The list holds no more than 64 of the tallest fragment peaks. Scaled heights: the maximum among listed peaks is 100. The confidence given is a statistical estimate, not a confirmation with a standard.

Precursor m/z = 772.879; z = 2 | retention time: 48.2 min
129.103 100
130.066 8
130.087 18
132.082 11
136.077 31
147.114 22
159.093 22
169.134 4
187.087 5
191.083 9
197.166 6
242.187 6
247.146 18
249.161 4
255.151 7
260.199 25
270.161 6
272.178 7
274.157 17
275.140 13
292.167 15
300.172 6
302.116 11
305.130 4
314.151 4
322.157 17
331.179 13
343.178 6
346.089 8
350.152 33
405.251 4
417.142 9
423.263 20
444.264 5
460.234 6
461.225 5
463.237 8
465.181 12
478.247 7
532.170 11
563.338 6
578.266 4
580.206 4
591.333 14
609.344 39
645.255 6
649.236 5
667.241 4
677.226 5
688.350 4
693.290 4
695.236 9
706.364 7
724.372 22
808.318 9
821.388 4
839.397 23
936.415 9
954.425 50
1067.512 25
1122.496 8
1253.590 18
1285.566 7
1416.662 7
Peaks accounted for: 147.114 y1, 260.199 y2, 423.263 y3, 609.344 y4, 724.372 y5, 839.397 y6, 954.425 y7, 1067.512 y8, 1253.590 y9, 1416.662 y10, 292.167 b2, 478.247 b3, 591.333 b4, 706.364 b5, 821.388 b6, 936.415 b7, 1122.496 b8, 1285.566 b9, 129.103 y1-H2O, 130.087 y1-NH3, 242.187 y2-H2O, 405.251 y3-H2O, 274.157 b2-H2O, 275.140 b2-NH3, 460.234 b3-H2O, 461.225 b3-NH3, 688.350 b5-H2O, 563.338 a4, 272.178 WL-CO internal, 300.172 WL internal, 302.116 DW internal, 322.157 YW-CO internal, 346.089 N[Deamidated]DD internal, 350.152 YW internal, 417.142 DDW internal, 463.237 YWL internal, 465.181 DWY internal, 532.170 N[Deamidated]DDW internal, 578.266 YWLN[Deamidated] internal, 580.206 DDWY internal, 136.077 imm. Y, 159.093 imm. W
Candidate: KYWLN[Deamidated]DDWYLK (prob. 0.99)
Modifications: deamidation on N5
Explained intensity: 82%
Backbone bonds with an ion: 10 of 10
Protein's organism: Homo sapiens
Order taken from the database: none

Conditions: Species: Homo sapiens. The protease here was trypsin. Peptide fragmentation: HCD.